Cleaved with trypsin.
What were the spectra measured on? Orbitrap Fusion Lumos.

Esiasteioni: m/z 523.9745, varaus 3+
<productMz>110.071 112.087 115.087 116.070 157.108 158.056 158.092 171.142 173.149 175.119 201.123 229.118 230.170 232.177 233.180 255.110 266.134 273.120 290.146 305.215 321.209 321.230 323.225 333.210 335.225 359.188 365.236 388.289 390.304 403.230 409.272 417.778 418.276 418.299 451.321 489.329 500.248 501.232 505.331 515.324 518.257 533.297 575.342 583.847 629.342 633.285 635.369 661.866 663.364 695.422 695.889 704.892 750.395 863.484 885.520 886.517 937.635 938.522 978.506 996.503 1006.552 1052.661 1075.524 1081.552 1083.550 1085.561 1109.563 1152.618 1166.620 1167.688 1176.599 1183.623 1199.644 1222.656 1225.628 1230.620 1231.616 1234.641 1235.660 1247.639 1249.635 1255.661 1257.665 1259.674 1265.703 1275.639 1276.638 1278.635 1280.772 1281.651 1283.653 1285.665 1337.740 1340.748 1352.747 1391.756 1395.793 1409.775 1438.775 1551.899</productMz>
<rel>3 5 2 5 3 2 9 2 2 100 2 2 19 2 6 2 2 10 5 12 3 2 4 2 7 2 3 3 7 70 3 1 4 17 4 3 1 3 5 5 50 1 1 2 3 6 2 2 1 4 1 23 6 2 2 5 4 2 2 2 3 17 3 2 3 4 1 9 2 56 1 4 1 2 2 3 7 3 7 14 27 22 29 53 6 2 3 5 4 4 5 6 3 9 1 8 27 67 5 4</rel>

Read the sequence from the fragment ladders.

The 3+ precursor at m/z 523.9745 corresponds to a neutral mass of 1568.902 Da.

Reading from the C-terminal end, the y series starts at water plus a proton (19.018):
y1 175.119: +156.101 = R
y2 290.146: +115.027 = D
y3 403.230: +113.084 = L/I
y4 518.257: +115.027 = D
y5 633.285: +115.028 = D
y7 1152.618: +519.333 = a gap (could be K(+304.21) + S, in either order)
End of the y ladder to MH+: 417.29 = L/I with the terminal +304.21

b series read N-terminus first; origin at a proton (1.007):
b1 418.299: +417.292 = L/I with the terminal +304.21
b2 505.331: +87.032 = S
b3 937.635: +432.304 = K(+304.21)
b4 1052.661: +115.026 = D
b5 1167.688: +115.027 = D
b6 1280.772: +113.084 = L/I
b7 1395.793: +115.021 = D
What is left from the last b ion to MH+ less water: 156.11 = R

Matched peptide: [TMTpro]-LSK[TMTpro]DDIDR. Calculated mass: 1568.902 Da. These steps cannot tell L from I.

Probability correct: 0.99
Ion assignments: 112.087: imm(R-NH3), 157.108: y1-H2O, 158.092: y1-NH3, 175.119: y1, 201.123: internal-DI-CO, 229.118: internal-DI, 273.120: y2-NH3, 290.146: y2, 305.215: whole tag, 390.304: a1, 403.230: y3, 418.299: b1, 500.248: y4-H2O, 501.232: y4-NH3, 505.331: b2, 518.257: y4, 533.297: y6++, 575.342: b5-H2O++, 633.285: y5, 635.369: internal-SK[TMTpro]D, 663.364: internal-K[TMTpro]DD, 750.395: internal-SK[TMTpro]DD, 937.635: b3, 1052.661: b4, 1152.618: y7, 1167.688: b5, 1280.772: b6, 1395.793: b7